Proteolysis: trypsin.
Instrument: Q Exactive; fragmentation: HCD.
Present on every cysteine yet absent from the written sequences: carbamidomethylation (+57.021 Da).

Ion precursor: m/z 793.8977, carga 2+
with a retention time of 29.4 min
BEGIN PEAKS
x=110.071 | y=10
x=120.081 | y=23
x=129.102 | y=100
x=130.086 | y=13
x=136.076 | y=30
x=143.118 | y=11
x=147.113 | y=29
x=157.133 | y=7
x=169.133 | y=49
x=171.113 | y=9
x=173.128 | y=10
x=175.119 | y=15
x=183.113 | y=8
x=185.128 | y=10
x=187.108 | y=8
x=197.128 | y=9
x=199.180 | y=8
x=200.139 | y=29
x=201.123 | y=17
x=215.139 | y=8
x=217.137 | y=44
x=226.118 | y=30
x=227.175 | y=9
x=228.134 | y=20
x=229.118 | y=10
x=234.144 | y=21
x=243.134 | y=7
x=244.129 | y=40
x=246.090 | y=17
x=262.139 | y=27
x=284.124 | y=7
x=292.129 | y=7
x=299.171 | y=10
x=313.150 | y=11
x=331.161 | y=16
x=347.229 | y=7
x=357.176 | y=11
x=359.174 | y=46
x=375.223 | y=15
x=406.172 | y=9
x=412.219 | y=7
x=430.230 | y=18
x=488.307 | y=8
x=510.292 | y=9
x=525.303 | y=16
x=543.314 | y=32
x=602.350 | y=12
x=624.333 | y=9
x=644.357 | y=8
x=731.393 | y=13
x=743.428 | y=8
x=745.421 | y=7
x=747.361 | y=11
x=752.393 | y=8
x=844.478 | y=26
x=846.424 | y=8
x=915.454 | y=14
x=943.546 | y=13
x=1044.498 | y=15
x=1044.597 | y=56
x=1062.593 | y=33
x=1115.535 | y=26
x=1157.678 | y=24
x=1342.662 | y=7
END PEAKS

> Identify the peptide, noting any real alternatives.
LMNLAEYQNYISK [99%]

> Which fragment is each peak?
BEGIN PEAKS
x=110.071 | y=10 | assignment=?
x=120.081 | y=23 | assignment=?
x=129.102 | y=100 | assignment=y1-18
x=130.086 | y=13 | assignment=y1-17
x=136.076 | y=30 | assignment=Y immonium
x=143.118 | y=11 | assignment=?
x=147.113 | y=29 | assignment=y1
x=157.133 | y=7 | assignment=?
x=169.133 | y=49 | assignment=?
x=171.113 | y=9 | assignment=?
x=173.128 | y=10 | assignment=?
x=175.119 | y=15 | assignment=?
x=183.113 | y=8 | assignment=?
x=185.128 | y=10 | assignment=?
x=187.108 | y=8 | assignment=?
x=197.128 | y=9 | assignment=?
x=199.180 | y=8 | assignment=?
x=200.139 | y=29 | assignment=?
x=201.123 | y=17 | assignment=?
x=215.139 | y=8 | assignment=?
x=217.137 | y=44 | assignment=a2
x=226.118 | y=30 | assignment=?
x=227.175 | y=9 | assignment=?
x=228.134 | y=20 | assignment=?
x=229.118 | y=10 | assignment=?
x=234.144 | y=21 | assignment=y2
x=243.134 | y=7 | assignment=?
x=244.129 | y=40 | assignment=?
x=246.090 | y=17 | assignment=?
x=262.139 | y=27 | assignment=?
x=284.124 | y=7 | assignment=?
x=292.129 | y=7 | assignment=?
x=299.171 | y=10 | assignment=NLA internal
x=313.150 | y=11 | assignment=?
x=331.161 | y=16 | assignment=?
x=347.229 | y=7 | assignment=y3
x=357.176 | y=11 | assignment=?
x=359.174 | y=46 | assignment=b3
x=375.223 | y=15 | assignment=?
x=406.172 | y=9 | assignment=YQN internal
x=412.219 | y=7 | assignment=?
x=430.230 | y=18 | assignment=?
x=488.307 | y=8 | assignment=?
x=510.292 | y=9 | assignment=y4
x=525.303 | y=16 | assignment=?
x=543.314 | y=32 | assignment=?
x=602.350 | y=12 | assignment=?
x=624.333 | y=9 | assignment=y5
x=644.357 | y=8 | assignment=?
x=731.393 | y=13 | assignment=?
x=743.428 | y=8 | assignment=?
x=745.421 | y=7 | assignment=?
x=747.361 | y=11 | assignment=?
x=752.393 | y=8 | assignment=y6
x=844.478 | y=26 | assignment=?
x=846.424 | y=8 | assignment=?
x=915.454 | y=14 | assignment=y7
x=943.546 | y=13 | assignment=?
x=1044.498 | y=15 | assignment=y8
x=1044.597 | y=56 | assignment=?
x=1062.593 | y=33 | assignment=?
x=1115.535 | y=26 | assignment=y9
x=1157.678 | y=24 | assignment=?
x=1342.662 | y=7 | assignment=y11
END PEAKS

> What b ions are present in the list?
b3.

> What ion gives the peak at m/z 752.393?
The identity of the m/z 752.393 peak is y6: the last 6 residues (QNYISK), charge 1+.